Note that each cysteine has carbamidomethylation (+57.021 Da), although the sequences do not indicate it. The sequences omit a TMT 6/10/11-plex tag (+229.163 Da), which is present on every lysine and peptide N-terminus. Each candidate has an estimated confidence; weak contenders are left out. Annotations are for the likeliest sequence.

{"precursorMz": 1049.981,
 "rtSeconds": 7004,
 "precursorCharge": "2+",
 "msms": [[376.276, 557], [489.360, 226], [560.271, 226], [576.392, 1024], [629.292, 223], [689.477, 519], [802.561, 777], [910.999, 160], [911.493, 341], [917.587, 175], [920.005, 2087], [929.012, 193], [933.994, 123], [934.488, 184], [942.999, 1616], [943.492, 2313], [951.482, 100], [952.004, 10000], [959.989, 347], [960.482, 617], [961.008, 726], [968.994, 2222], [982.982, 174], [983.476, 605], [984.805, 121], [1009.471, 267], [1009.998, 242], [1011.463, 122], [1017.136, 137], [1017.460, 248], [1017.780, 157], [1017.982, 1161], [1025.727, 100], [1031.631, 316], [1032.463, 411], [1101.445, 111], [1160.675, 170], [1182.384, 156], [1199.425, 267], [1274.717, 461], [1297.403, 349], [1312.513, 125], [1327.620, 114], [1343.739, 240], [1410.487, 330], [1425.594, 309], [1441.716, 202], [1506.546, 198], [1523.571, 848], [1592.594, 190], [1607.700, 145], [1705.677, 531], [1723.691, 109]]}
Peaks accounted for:
376.276 → y1 +K
489.360 → y2 +L
576.392 → y3 +S
689.477 → y4 +I
802.561 → y5 +I
917.587 → y6 +D
1031.631 → y7 +N
1160.675 → y8 +E
1274.717 → y9 +N
1441.716 → y10 +S[Phospho]
1182.384 → b7
1297.403 → b8 +D
1410.487 → b9 +I
1523.571 → b10 +I
1723.691 → b12 +SL
1343.739 → y10-H3PO4
560.271 → b3-H3PO4
1199.425 → b8-H3PO4
1312.513 → b9-H3PO4
1425.594 → b10-H3PO4
1506.546 → b10-NH3
1592.594 → b11-H2O
1705.677 → b12-H2O
1017.982 → p-CH4SO++
Rank 1: NM[Oxidation]S[Phospho]S[Phospho]NENDIISLK
Confidence: 0.99
Modified residues: oxidation on M2, phosphorylation on S3 and phosphorylation on S4
Formula: C75[13C]8H143N19[15N]2O35P2S
Theoretical neutral mass: 2097.9460 Da
Explained intensity: 28%
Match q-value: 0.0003
Protein: PPPDE peptidase domain-containing protein, putative (PF3D7_1217900, Q8I5M9)
Order taken from the database: N1-S3

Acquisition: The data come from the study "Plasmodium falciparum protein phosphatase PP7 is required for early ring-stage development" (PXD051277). Organism: Plasmodium falciparum 3D7. Sample details: strain: 3D7 DiCre PP7-HA:loxP; material: schizonts (saponin-lysed parasite pellet); medium: RPMI 1640 with Albumax II in human erythrocytes; extract: SMOAC phosphopeptide enrichment, basic reversed-phase fractionation; tmt channels: vehicle (DMSO) vs rapamycin-induced PP7 disruption, 5 each; fraction: fraction 4. Digestion of the proteins employed trypsin. The instrument was Orbitrap Eclipse, and the fragmentation method was CID.